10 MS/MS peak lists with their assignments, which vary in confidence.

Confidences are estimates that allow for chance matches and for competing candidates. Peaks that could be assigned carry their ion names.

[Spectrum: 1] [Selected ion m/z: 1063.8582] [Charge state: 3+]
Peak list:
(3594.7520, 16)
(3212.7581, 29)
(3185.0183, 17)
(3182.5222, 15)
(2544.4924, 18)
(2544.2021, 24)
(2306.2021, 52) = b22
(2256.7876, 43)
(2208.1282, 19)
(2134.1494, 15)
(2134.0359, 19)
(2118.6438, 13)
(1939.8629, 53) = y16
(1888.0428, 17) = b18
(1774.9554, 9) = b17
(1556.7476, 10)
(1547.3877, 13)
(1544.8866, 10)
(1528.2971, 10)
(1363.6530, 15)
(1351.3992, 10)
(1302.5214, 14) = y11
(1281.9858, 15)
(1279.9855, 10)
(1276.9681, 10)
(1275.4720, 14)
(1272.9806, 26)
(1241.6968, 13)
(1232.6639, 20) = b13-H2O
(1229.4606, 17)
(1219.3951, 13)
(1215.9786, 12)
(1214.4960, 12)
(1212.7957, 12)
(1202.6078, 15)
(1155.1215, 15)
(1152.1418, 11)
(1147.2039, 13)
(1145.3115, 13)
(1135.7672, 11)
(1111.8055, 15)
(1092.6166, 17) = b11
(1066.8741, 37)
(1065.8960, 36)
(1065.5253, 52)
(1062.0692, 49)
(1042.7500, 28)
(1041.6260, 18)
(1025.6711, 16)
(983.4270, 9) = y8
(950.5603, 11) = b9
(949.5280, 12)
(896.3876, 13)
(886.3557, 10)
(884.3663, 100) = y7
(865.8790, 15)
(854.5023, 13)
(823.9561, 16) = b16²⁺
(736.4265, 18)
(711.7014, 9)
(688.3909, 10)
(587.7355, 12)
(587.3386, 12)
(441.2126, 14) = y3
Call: YPHIVVGALAASAPIWQLDGM[+15.9949]VPC[+57.0215]GEFM[+15.9949]K
Confidence in the match: 0.90

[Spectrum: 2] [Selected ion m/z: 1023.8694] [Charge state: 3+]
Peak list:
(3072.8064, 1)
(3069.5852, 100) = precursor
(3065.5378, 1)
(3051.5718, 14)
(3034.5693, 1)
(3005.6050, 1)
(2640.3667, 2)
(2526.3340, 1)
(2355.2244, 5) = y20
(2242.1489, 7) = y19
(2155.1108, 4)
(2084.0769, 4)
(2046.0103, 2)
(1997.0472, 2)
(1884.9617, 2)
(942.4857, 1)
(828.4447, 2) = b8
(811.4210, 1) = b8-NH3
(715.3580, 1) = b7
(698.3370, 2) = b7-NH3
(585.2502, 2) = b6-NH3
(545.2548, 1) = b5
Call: LTQDSGLLKVITDPM[+15.9949]HTPVTLFWPTDK
Confidence in the match: 0.60

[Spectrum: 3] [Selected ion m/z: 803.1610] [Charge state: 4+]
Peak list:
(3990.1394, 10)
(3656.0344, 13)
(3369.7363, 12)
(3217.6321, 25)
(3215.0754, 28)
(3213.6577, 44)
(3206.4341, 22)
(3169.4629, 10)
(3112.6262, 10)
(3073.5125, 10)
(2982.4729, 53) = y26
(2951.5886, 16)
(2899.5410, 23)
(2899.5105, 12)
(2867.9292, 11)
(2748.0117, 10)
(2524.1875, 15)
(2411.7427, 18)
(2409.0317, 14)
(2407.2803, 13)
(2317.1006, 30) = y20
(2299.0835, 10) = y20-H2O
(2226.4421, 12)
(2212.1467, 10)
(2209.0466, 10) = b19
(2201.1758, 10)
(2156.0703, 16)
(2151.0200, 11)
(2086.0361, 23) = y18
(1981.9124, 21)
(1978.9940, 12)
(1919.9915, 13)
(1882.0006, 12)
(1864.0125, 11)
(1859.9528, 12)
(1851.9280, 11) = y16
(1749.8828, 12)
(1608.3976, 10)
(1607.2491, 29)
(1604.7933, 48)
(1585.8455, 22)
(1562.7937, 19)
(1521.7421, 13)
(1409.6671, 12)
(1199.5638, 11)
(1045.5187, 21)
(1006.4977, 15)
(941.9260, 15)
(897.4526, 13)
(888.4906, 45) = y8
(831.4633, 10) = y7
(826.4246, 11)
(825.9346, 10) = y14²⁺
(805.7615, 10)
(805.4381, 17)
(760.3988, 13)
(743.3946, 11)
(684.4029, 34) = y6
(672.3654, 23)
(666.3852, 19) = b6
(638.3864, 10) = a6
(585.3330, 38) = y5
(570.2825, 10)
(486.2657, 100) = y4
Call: NLPLIDNIC[+57.0215]AYANSYHSYVIGFVVPNQK
Confidence in the match: 0.90

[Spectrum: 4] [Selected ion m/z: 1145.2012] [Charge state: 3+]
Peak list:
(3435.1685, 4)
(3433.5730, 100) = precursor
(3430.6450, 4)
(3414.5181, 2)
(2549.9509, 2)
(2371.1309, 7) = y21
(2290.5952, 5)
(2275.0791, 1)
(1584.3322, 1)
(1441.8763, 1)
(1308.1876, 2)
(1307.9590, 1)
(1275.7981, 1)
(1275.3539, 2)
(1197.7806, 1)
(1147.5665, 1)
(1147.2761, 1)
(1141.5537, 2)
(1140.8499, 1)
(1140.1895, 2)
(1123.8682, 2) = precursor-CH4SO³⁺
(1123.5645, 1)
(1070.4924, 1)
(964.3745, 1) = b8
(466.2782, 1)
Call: NLM[+15.9949]NTDC[+57.0215]VVPDWLHDIILGYGDPSSAHYSK
Confidence in the match: 0.60

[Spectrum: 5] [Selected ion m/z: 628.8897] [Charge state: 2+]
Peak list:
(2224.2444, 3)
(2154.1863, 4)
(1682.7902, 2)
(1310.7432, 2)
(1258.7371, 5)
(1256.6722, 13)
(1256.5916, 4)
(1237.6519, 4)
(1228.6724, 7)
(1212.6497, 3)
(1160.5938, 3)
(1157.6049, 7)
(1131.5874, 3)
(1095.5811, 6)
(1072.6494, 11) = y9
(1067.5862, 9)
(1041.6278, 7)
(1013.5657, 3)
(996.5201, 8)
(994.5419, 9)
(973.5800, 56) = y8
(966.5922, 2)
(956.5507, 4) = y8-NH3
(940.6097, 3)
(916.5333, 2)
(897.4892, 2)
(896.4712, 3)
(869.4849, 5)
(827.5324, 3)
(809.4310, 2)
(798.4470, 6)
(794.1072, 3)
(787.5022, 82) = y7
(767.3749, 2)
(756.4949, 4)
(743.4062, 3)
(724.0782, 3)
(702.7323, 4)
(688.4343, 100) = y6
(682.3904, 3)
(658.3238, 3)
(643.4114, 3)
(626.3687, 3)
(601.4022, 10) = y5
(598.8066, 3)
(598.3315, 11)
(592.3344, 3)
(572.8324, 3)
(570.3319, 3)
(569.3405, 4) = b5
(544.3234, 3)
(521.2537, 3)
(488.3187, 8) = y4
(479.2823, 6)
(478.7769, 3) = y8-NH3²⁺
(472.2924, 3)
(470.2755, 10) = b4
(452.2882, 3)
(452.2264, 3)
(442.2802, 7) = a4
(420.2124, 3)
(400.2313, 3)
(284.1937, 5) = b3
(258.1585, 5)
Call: ALVWVSLSLLR
Confidence in the match: 0.99

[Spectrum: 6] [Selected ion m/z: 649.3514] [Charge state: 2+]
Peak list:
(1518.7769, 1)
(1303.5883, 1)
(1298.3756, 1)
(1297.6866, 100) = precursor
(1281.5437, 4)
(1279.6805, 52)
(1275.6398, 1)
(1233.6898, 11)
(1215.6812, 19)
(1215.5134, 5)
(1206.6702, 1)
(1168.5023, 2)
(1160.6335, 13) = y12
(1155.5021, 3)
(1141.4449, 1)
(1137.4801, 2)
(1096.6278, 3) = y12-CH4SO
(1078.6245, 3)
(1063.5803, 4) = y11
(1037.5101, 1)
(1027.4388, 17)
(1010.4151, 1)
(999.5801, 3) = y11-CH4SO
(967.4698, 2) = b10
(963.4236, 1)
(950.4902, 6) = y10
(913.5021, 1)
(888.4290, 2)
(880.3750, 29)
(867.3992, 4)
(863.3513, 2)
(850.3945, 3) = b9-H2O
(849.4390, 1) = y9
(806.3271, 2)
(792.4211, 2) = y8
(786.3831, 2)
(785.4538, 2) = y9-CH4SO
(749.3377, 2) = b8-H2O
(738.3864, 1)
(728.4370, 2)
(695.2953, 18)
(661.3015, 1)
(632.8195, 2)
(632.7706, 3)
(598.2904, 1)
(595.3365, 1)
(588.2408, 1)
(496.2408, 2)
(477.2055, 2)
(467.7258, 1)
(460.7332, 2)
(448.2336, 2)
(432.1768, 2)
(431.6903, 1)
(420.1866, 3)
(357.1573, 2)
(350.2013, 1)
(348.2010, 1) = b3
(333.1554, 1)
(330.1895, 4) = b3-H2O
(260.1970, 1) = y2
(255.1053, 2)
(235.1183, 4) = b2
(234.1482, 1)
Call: HPLTGGGM[+15.9949]TVALK
Confidence in the match: 0.90

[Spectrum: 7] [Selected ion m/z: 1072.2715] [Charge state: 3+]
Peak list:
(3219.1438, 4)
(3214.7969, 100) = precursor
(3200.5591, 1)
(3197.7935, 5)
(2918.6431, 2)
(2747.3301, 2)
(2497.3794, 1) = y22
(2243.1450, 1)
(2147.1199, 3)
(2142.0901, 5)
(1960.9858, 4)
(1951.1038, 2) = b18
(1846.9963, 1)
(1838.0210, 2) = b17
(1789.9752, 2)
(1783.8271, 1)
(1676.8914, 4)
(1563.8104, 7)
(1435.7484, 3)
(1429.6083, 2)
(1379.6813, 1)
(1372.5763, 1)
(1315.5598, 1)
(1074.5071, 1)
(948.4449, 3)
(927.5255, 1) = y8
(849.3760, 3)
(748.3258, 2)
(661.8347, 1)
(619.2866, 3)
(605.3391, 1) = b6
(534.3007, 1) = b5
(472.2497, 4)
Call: TPVHVAISNQHSVIIQLLISHPNIELSVR
Confidence in the match: 0.60

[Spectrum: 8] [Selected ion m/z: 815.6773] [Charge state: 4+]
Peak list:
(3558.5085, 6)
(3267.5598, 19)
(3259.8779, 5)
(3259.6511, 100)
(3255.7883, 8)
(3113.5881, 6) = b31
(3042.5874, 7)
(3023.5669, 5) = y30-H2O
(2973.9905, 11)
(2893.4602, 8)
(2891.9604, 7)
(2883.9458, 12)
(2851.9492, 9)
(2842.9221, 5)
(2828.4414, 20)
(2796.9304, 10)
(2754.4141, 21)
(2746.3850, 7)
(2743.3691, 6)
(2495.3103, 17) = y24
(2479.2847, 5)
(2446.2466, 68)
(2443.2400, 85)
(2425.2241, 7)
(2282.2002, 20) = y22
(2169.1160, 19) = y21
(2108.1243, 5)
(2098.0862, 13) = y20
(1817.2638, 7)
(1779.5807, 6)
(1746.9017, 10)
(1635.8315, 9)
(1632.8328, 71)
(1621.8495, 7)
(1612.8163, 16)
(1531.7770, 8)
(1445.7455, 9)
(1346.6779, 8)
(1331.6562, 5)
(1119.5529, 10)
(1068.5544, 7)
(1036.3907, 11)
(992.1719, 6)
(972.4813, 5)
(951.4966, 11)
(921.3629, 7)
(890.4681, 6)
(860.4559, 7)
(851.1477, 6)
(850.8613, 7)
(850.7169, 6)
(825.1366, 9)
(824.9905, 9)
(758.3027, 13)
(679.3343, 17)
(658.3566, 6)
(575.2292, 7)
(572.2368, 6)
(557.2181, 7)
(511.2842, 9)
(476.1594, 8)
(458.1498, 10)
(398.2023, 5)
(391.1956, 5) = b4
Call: AFATAFGVNVLAANIHHPTLGM[+15.9949]TGSGIHTPLK
Confidence in the match: 0.60

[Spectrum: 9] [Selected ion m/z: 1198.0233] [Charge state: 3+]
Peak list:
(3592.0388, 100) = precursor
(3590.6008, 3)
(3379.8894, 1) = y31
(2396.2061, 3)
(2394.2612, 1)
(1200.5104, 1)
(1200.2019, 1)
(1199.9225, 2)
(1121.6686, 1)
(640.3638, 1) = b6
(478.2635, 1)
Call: VLQEGLLQLDLILSSLEPLHRPIESPGGSVLLR
Confidence in the match: 0.60

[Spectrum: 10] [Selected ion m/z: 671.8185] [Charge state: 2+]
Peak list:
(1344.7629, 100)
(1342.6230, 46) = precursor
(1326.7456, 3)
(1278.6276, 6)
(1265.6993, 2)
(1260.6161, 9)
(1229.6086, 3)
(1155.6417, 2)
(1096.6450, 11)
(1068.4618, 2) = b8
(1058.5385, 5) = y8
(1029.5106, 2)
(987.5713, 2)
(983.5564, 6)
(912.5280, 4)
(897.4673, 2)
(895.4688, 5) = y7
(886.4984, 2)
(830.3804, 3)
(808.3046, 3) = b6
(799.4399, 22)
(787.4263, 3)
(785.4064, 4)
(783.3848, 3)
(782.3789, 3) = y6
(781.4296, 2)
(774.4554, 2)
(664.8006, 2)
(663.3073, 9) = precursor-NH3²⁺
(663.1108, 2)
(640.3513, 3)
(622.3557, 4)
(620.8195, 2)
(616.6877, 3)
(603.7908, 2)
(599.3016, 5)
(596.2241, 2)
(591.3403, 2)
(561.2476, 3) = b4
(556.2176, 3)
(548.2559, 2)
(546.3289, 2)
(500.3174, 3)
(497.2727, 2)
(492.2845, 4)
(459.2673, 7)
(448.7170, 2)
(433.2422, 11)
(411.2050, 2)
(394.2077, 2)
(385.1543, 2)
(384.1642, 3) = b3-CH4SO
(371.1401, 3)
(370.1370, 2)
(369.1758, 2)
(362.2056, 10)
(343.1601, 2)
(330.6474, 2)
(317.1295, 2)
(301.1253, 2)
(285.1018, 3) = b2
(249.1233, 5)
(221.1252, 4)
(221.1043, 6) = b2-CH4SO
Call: M[+15.9949]HYISC[+57.0215]IFQK
Confidence in the match: 0.90

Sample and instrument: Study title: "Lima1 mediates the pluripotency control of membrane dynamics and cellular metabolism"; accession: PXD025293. Organism: Mus musculus. Enzyme: trypsin. Spectrometer: timsTOF Pro. Note that fragments of known charge are reported as if singly charged.